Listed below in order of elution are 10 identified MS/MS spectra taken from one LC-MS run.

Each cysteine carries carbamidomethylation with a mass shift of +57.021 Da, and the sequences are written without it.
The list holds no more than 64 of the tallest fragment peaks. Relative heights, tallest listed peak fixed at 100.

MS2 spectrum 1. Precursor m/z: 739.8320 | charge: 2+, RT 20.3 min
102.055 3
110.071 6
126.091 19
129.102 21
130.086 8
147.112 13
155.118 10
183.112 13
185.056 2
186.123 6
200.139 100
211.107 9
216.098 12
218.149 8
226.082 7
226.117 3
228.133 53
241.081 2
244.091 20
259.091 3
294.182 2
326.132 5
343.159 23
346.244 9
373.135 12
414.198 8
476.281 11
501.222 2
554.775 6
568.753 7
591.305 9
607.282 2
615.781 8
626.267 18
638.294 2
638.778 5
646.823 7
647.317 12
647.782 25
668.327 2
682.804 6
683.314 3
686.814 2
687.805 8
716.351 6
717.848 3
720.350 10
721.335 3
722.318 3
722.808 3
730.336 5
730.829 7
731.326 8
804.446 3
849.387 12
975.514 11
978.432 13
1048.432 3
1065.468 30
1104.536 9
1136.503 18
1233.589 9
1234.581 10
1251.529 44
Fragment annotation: 147.112 = y1 +K; 476.281 = y4 +SNK; 591.305 = y5 +D; 720.350 = y6 +E; 849.387 = y7 +E; 978.432 = y8 +E; 1065.468 = y9 +S; 1136.503 = y10 +A; 568.753 = y10++; 1251.529 = y11 +D; 626.267 = y11++; 682.804 = y12++ +L; 228.133 = b2 +NL; 343.159 = b3 +D; 414.198 = b4 +A; 501.222 = b5 +S; 129.102 = y1-H2O; 130.086 = y1-NH3; 1048.432 = y9-NH3; 211.107 = b2-NH3; 326.132 = b3-NH3; 200.139 = a2; 730.829 = parent-H2O++; 731.326 = parent-NH3++; 241.081 = int. EE-H2O; 259.091 = int. EE; 102.055 = imm(E)
Call: NLDASEEEDSNKK
Estimated confidence: firm, 99%
From protein: Zinc finger Ran-binding domain-containing protein 2 (ZRANB2, O95218)
Order not shown by the fragments: S10-K12

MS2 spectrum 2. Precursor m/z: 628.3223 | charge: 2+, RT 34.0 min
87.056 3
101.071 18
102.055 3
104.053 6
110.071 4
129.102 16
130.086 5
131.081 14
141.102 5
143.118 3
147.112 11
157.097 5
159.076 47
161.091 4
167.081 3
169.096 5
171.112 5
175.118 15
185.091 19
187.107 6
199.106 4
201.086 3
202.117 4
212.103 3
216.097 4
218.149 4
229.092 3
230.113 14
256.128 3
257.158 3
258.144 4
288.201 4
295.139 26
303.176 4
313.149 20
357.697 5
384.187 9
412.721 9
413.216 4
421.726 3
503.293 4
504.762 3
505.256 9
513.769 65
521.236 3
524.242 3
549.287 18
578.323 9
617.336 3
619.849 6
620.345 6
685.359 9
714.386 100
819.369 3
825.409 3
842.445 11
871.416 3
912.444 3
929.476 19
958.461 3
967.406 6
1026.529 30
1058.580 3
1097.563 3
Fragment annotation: 175.118 = y1 +R; 288.201 = y2 +I; 503.293 = y4 +SQ; 617.336 = y5 +N; 714.386 = y6 +P; 357.697 = y6++; 842.445 = y7 +Q; 421.726 = y7++; 929.476 = y8 +S; 1026.529 = y9 +P; 513.769 = y9++; 1097.563 = y10 +A; 549.287 = y10++; 159.076 = b2 +SA; 230.113 = b3 +A; 412.721 = y7-H2O++; 413.216 = y7-NH3++; 912.444 = y8-NH3; 504.762 = y9-H2O++; 505.256 = y9-NH3++; 212.103 = b3-H2O; 524.242 = b6-H2O; 131.081 = a2; 202.117 = a3; 141.102 = int. AP-CO; 157.097 = int. PS-CO; 167.081 = int. PS-H2O; 169.096 = int. AP; 185.091 = int. PS; 216.097 = int. SQ; 256.128 = int. APS; 295.139 = int. PSQ-H2O; 313.149 = int. PSQ; 384.187 = int. APSQ; 87.056 = imm(N); 101.071 = imm(Q)
Call: SAAPSQPNSQIR
Estimated confidence: firm, 99%
From protein: Death-inducer obliterator 1 (DIDO1, Q9BTC0)
Order not shown by the fragments: S1-A2, S9-Q10

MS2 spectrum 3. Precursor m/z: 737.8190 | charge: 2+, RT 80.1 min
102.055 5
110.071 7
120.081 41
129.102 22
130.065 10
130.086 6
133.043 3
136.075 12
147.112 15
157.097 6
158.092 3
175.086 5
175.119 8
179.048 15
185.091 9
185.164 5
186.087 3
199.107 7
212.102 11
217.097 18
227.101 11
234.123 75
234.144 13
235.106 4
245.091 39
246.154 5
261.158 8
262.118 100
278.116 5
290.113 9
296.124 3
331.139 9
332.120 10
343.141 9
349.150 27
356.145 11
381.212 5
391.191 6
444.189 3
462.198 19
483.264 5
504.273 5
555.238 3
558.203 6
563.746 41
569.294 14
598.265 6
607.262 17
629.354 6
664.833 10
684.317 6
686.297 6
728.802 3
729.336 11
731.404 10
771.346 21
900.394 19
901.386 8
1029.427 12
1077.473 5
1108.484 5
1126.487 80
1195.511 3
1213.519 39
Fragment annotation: 147.112 = y1 +K; 234.144 = y2 +S; 381.212 = y3 +F; 569.294 = y5 +ST; 684.317 = y6 +D; 771.346 = y7 +S; 900.394 = y8 +E; 1029.427 = y9 +E; 1126.487 = y10 +P; 563.746 = y10++; 1213.519 = y11 +S; 607.262 = y11++; 262.118 = b2 +NF; 349.150 = b3 +S; 129.102 = y1-H2O; 130.086 = y1-NH3; 1108.484 = y10-H2O; 555.238 = y10-NH3++; 1195.511 = y11-H2O; 245.091 = b2-NH3; 331.139 = b3-H2O; 332.120 = b3-NH3; 234.123 = a2; 157.097 = int. SP-CO; 185.091 = int. SP; 199.107 = int. PE-CO; 217.097 = int. FS-H2O; 227.101 = int. PE; 235.106 = int. FS; 356.145 = int. PEE; 558.203 = int. PEESD; 102.055 = imm(E); 120.081 = imm(F)
Call: NFSPEESDSTFSK
Estimated confidence: firm, 99%
From protein: G2 and S phase-expressed protein 1 (GTSE1, Q9NYZ3)
Order not shown by the fragments: N1-F2, S9-T10

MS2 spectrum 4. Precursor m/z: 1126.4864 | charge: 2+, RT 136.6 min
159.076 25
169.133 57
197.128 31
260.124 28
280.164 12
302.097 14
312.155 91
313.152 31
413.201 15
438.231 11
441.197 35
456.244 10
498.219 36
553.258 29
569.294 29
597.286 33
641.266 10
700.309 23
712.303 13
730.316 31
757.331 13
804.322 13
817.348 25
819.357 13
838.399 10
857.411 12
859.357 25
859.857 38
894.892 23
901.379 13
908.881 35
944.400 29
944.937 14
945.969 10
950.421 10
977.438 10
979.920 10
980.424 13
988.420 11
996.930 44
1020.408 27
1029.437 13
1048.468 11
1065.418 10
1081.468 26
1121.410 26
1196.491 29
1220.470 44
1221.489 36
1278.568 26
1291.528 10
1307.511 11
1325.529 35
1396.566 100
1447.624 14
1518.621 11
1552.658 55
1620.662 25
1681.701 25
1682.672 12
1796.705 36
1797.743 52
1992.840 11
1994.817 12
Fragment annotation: 730.316 = y7; 817.348 = y8 +S; 980.424 = y9 +Y; 1081.468 = y10 +T; 1196.491 = y11 +D; 1325.529 = y12 +E; 1396.566 = y13 +A; 1552.658 = y15 +GV; 1681.701 = y16 +E; 1796.705 = y17 +D; 1992.840 = y19 +PV; 996.930 = y19++; 159.076 = b2 +SA; 260.124 = b3 +T; 456.244 = b5 +PV; 700.309 = b7 +DE; 757.331 = b8 +G; 712.303 = y7-H2O; 1307.511 = y12-H2O; 438.231 = b5-H2O; 553.258 = b6-H2O; 838.399 = b9-H2O; 979.920 = b19-H2O++; 1029.437 = b20-H2O++; 302.097 = int. DEG; 312.155 = int. PVD; 413.201 = int. TPVD; 441.197 = int. PVDE; 498.219 = int. PVDEG; 597.286 = int. PVDEGV
Call: SATPVDEGVAEDTYSHMEGVAS
Estimated confidence: firm, 99%
From protein: Microtubule-associated protein 1B (MAP1B, P46821)
Order not shown by the fragments: S1-A2, P4-V5, H16-S22

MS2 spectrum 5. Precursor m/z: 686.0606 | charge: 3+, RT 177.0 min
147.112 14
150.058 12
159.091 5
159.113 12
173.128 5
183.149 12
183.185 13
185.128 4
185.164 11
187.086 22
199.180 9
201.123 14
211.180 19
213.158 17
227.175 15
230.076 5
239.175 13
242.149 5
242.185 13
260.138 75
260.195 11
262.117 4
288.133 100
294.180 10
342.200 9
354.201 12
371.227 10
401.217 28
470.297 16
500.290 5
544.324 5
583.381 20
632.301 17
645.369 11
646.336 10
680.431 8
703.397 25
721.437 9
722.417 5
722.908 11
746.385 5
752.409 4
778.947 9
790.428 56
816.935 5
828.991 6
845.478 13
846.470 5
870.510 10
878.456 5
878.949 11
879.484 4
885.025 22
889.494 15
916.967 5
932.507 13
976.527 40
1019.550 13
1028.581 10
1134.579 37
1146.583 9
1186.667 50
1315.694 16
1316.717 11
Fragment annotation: 147.112 = y1 +K; 260.195 = y2 +L; 703.397 = y6; 790.428 = y7 +S; 889.494 = y8 +V; 976.527 = y9 +S; 1186.667 = y11 +PI; 1315.694 = y12 +E; 778.947 = y14++ +LK; 885.025 = y16++ +IV; 288.133 = b2 +TW; 401.217 = b3 +I; 500.290 = b4 +V; 870.510 = b7 +LKE; 242.185 = y2-H2O; 470.297 = y4-NH3; 260.138 = a2; 1028.581 = parent++; 173.128 = int. IS-CO; 185.164 = int. IV-CO; 201.123 = int. IS; 213.158 = int. IV; 371.227 = int. LKE; 159.091 = imm(W)
Call: TWIVLKEPISVSSEQVLK
Estimated confidence: firm, 99%
From protein: Carbonic anhydrase 2 (CA2, P00918)
Order not shown by the fragments: T1-W2, L5-K6, P8-I9, S13-V16

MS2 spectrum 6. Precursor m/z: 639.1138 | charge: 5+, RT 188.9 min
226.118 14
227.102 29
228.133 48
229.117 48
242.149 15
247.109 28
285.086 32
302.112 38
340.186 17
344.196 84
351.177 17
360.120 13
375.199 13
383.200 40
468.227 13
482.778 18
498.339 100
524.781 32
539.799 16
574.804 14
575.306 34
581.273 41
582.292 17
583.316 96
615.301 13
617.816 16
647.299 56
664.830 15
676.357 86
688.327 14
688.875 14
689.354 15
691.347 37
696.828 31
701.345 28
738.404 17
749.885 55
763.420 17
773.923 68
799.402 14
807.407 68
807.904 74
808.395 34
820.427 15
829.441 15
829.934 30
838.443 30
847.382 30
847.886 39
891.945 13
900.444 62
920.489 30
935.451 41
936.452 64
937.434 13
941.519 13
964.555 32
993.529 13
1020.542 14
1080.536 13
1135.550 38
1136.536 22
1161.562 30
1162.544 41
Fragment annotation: 383.200 = y3 +HQV; 583.316 = y5 +SL; 539.799 = y9++; 676.357 = y11++ +WS; 749.885 = y12++ +F; 807.407 = y13++ +D; 900.444 = y14++ +W; 691.347 = b6; 647.299 = b11++; 696.828 = b12++ +V; 847.382 = b14++ +WD; 228.133 = y2-H2O; 229.117 = y2-NH3; 574.804 = y10-NH3++; 891.945 = y14-NH3++; 688.327 = b12-NH3++; 360.120 = int. PDM[Oxidation]; 807.904 = y13++ isotope; 847.886 = b14++ isotope
Call: NPQTHLKDPDM[Oxidation]VWDFWSLRPESLHQV
Estimated confidence: good, 90%
From protein: Catalase (CAT, P04040)
Order not shown by the fragments: N1-L6, K7-M11, W16-S17, L18-E21, S22-L23, H24-V26

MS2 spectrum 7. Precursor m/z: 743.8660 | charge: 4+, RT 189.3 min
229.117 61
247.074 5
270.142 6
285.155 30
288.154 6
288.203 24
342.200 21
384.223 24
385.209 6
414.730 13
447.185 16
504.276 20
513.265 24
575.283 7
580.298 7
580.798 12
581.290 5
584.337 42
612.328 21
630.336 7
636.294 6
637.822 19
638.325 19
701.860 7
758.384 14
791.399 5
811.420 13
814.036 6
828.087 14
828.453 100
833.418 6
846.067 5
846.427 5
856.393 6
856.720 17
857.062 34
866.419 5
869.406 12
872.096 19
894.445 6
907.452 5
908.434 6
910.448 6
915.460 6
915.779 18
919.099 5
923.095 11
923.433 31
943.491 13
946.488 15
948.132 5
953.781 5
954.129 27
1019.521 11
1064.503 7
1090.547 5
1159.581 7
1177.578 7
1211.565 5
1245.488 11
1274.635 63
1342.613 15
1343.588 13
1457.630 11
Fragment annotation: 288.203 = y2 +LR; 504.276 = y4 +SE; 828.453 = y7 +PNL; 414.730 = y7++; 943.491 = y8 +D; 1090.547 = y9 +F; 1177.578 = y10 +S; 1274.635 = y11 +P; 637.822 = y11++; 701.860 = y12++ +K; 833.418 = y21+++; 915.460 = y23+++ +MD; 953.781 = y24+++ +D; 229.117 = b2 +LD; 811.420 = y7-NH3; 1159.581 = y10-H2O; 580.298 = y10-H2O++; 1064.503 = b18-NH3++; 447.185 = int. PSFD; 638.325 = y11++ isotope
Call: LDMDQVENHEFLVKPSFDPNLSELR
Estimated confidence: good, 90%
From protein: DNA mismatch repair protein Msh2 (MSH2, P43246)
Order not shown by the fragments: M3-D4, Q5-V13, P19-L21, S22-E23, L24-R25

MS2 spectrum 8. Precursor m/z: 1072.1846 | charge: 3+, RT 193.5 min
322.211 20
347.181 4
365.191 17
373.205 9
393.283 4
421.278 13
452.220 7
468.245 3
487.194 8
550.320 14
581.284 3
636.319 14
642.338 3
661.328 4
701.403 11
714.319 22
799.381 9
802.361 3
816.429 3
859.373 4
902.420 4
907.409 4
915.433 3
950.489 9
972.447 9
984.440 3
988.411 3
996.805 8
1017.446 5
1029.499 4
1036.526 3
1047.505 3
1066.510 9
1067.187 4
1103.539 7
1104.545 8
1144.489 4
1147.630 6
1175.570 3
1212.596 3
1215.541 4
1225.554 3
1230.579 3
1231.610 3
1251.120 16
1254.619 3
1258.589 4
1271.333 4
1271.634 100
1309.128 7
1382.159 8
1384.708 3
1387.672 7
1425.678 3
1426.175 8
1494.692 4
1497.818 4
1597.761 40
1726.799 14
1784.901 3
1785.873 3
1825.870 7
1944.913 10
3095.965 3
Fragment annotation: 701.403 = y5; 816.429 = y6 +D; 1103.539 = y9 +GTE; 1271.634 = y11 +PA; 636.319 = y11++; 1384.708 = y12 +L; 1497.818 = y13 +L; 1784.901 = y16 +GDD; 1251.120 = y23++; 1382.159 = y25++ +FD; 1425.678 = y26++ +S; 365.191 = b3 +NLH; 452.220 = b4 +S; 714.319 = b6 +FD; 1144.489 = b10; 1215.541 = b11 +A; 859.373 = b16++; 972.447 = b18++ +LL; 1029.499 = y8-NH3; 1254.619 = y11-NH3; 347.181 = b3-H2O; 581.284 = b5-H2O; 907.409 = b17-NH3++; 1047.505 = b20-H2O++; 1066.510 = parent-NH3+++; 487.194 = int. HSFD; 1104.545 = y9 isotope; 1426.175 = y26++ isotope
Call: NLHSFDPFADASKGDDLLPAGTEDYIHIR
Estimated confidence: good, 90%
From protein: Eukaryotic translation initiation factor 1 (EIF1, P41567)
Order not shown by the fragments: N1-H3, F5-D6, P7-D10, S12-K13, G14-D16, P19-A20, G21-E23, Y25-R29

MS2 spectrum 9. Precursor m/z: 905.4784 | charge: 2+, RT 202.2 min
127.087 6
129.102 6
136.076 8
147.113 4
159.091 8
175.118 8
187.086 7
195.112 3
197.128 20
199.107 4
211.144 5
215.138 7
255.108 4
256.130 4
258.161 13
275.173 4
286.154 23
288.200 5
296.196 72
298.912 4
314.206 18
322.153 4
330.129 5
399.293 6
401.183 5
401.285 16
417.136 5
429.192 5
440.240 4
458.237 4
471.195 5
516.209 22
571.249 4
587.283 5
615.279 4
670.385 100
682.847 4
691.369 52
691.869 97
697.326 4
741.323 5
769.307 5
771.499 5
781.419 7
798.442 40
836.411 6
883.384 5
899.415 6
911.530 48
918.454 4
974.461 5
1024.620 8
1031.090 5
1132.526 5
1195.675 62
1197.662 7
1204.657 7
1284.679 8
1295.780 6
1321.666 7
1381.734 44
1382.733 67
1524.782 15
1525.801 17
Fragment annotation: 175.118 = y1 +R; 288.200 = y2 +I; 401.285 = y3 +I; 670.385 = y6 +PGD; 798.442 = y7 +Q; 911.530 = y8 +I; 1024.620 = y9 +L; 1195.675 = y11 +GN; 1524.782 = y14 +DDV; 286.154 = b2 +VW; 401.183 = b3 +D; 516.209 = b4 +D; 615.279 = b5 +V; 899.415 = b8 +GNL; 781.419 = y7-NH3; 769.307 = b7-NH3; 258.161 = a2; 587.283 = a5; 330.129 = int. DDV; 417.136 = int. WDD; 159.091 = imm(W)
Call: VWDDVGNLIQPGDIIR
Estimated confidence: firm, 99%
From protein: SOSS complex subunit B1 (NABP2, Q9BQ15)
Order not shown by the fragments: V1-W2, G6-N7, P11-D13

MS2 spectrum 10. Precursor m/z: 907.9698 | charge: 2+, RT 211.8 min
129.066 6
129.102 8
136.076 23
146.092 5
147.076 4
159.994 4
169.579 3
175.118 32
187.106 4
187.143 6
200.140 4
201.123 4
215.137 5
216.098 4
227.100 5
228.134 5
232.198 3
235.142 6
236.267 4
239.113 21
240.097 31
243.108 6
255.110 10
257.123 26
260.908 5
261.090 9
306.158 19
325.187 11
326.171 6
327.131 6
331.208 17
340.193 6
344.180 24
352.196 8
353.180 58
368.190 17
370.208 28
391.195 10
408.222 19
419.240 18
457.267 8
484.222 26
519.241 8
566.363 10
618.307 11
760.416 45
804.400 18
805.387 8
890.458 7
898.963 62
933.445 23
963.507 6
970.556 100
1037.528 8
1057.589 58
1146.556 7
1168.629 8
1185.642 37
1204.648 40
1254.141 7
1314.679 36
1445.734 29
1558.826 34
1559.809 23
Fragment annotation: 175.118 = y1 +R; 306.158 = y2 +M; 419.240 = y3 +L; 760.416 = y6 +PML; 970.556 = y8 +PL; 1057.589 = y9 +S; 1185.642 = y10 +Q; 1314.679 = y11 +E; 1445.734 = y12 +M; 1558.826 = y13 +L; 257.123 = b2 +QQ; 370.208 = b3 +L; 1168.629 = y10-NH3; 239.113 = b2-H2O; 240.097 = b2-NH3; 352.196 = b3-H2O; 353.180 = b3-NH3; 484.222 = b4-NH3; 898.963 = parent-H2O++; 216.098 = int. QS; 261.090 = int. ME
Call: QQLMEQSPLPMLLMR
Estimated confidence: firm, 99%
From protein: Symplekin (SYMPK, Q92797)
Order not shown by the fragments: P8-L9, P10-L12

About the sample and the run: Sample source (organism): Homo sapiens. Sample details: strain: K562; treatment: none (nuclear proteome); extract: nuclear extract, FASP digest; method: label-free, UPS2 spike-in. Tandem mass spectra were obtained by HCD.